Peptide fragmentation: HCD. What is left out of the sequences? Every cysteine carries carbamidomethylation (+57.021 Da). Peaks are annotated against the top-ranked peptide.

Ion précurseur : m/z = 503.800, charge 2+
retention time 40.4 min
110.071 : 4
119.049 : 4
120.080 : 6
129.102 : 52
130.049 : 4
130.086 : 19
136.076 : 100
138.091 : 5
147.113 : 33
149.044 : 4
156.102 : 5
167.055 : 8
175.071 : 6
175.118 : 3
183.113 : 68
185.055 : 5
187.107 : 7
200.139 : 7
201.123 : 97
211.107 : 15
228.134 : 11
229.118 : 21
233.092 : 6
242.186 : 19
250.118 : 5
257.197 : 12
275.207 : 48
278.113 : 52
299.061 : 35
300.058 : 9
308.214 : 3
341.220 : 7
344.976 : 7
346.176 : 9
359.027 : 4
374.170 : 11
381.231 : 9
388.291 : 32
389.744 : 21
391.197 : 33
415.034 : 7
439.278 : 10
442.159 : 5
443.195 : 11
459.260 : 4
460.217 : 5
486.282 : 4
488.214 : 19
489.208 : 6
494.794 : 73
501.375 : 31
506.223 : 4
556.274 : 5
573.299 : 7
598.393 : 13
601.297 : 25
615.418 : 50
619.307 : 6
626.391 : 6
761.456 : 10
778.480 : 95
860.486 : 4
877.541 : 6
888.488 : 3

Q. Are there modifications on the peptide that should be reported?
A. The answer is no.

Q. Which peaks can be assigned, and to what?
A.
147.113: y1
275.207: y2
388.291: y3
501.375: y4
615.418: y5
308.214: y5++
778.480: y6
389.744: y6++
877.541: y7
439.278: y7++
229.118: b2
506.223: b4
619.307: b5
860.486: b7
129.102: y1-H2O
130.086: y1-NH3
257.197: y2-H2O
598.393: y5-NH3
761.456: y6-NH3
381.231: y6-NH3++
211.107: b2-H2O
374.170: b3-H2O
488.214: b4-H2O
601.297: b5-H2O
201.123: a2
494.794: prec-H2O++
200.139: int. NI-CO
228.134: int. NI
242.186: int. IK
250.118: int. YN-CO
278.113: int. YN
341.220: int. NII
391.197: int. YNI
136.076: imm(Y)

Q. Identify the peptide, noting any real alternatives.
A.
  EVYNIIKK [0.99]

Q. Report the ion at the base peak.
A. Ion: imm(Y). m/z: 136.076. Corresponds to the immonium ion of tyrosine.